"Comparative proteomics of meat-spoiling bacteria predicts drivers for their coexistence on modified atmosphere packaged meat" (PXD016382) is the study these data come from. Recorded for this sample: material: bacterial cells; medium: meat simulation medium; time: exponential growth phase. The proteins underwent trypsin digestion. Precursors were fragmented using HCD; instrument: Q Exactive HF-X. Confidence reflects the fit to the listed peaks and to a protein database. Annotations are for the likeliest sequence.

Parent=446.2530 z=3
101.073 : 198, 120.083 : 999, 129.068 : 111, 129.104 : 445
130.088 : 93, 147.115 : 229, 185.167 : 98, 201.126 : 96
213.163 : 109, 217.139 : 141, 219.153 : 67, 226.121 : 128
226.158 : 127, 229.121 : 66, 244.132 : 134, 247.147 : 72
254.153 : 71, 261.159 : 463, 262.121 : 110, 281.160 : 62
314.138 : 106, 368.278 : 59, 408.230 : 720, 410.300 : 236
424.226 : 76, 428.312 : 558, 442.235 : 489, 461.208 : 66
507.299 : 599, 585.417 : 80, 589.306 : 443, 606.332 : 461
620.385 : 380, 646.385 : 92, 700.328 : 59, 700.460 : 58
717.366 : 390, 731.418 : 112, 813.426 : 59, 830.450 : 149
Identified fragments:
- 147.115: y1 +K
- 261.159: y2 +N
- 408.230: y3 +F
- 507.299: y4 +V
- 254.153: y4^2
- 620.385: y5 +L
- 226.158: b2 +KP
- 442.235: b4 +TD
- 589.306: b5 +F
- 717.366: b6 +Q
- 830.450: b7 +L
- 129.104: y1-H2O
- 130.088: y1-NH3
- 244.132: y2-NH3
- 731.418: y6-NH3
- 424.226: b4-H2O
- 813.426: b7-NH3
- 185.167: LV-CO internal
- 213.163: LV internal
- 219.153: VF-CO internal
- 247.147: VF internal
- 262.121: FN internal
- 314.138: PTD internal
- 461.208: PTDF internal
- 101.073: immonium Q
- 120.083: immonium F
Likeliest peptide: KPTDFQLVFNK - 99%
Mods: none
Theoretical neutral mass: 1335.7187 Da
Error: +13.8 ppm
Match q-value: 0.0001
Residues whose order the peaks leave open: K1-P2, T3-D4